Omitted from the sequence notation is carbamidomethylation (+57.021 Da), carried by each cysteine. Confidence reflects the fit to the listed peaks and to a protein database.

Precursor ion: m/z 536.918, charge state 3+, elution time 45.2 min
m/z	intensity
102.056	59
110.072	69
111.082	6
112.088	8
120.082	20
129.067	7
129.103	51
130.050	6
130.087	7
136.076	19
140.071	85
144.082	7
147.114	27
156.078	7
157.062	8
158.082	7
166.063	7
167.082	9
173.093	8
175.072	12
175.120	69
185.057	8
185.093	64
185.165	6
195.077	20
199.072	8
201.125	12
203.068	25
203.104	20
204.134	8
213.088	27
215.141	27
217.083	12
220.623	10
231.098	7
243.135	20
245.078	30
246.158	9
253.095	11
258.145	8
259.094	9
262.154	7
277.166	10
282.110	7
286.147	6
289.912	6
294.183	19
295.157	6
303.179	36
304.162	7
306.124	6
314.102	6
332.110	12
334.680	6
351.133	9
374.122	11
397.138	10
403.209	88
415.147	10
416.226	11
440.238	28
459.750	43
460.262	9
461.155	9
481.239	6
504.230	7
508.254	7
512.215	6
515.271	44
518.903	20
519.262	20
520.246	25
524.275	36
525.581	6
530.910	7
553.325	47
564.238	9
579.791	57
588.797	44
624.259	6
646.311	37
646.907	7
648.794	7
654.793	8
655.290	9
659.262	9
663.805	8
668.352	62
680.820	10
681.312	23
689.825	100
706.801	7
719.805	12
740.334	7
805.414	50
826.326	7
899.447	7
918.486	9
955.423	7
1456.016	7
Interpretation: ETSDEEIHDLHQR (secure, 99%)
Theoretical neutral mass: 1607.7176 Da; Explained intensity: 63%; Bonds covered: 11 of 12; Taxon: Homo sapiens; Measured neutral mass: 1607.732 Da
Matched peaks: [(175.12, "y1"), (303.18, "y2"), (440.24, "y3"), (220.62, "y3++"), (553.33, "y4"), (277.17, "y4++"), (668.35, "y5"), (334.68, "y5++"), (805.41, "y6"), (403.21, "y6++"), (918.49, "y7"), (459.75, "y7++"), (524.28, "y8++"), (588.80, "y9++"), (646.31, "y10++"), (689.83, "y11++"), (231.10, "b2"), (286.15, "y2-NH3"), (515.27, "y8-H2O++"), (579.79, "y9-H2O++"), (680.82, "y11-H2O++"), (681.31, "y11-NH3++"), (213.09, "b2-H2O"), (415.15, "b4-H2O"), (102.06, "a1"), (203.10, "a2"), (530.91, "precursor-H2O+++"), (175.07, "int(SD-CO)"), (185.06, "int(SD-H2O)"), (203.07, "int(SD)"), (215.14, "int(EI-CO)"), (217.08, "int(DE-CO)"), (243.14, "int(EI)"), (245.08, "int(DE)"), (253.10, "int(HD)"), (259.09, "int(EE)"), (314.10, "int(SDE-H2O)"), (332.11, "int(SDE)"), (374.12, "int(DEE)"), (461.16, "int(SDEE)"), (110.07, "H immonium"), (112.09, "R-NH3 immonium")]

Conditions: Origin (species): Homo sapiens. Conditions of this sample: method: Q Exactive, LC-MS/MS. Frag. method: HCD.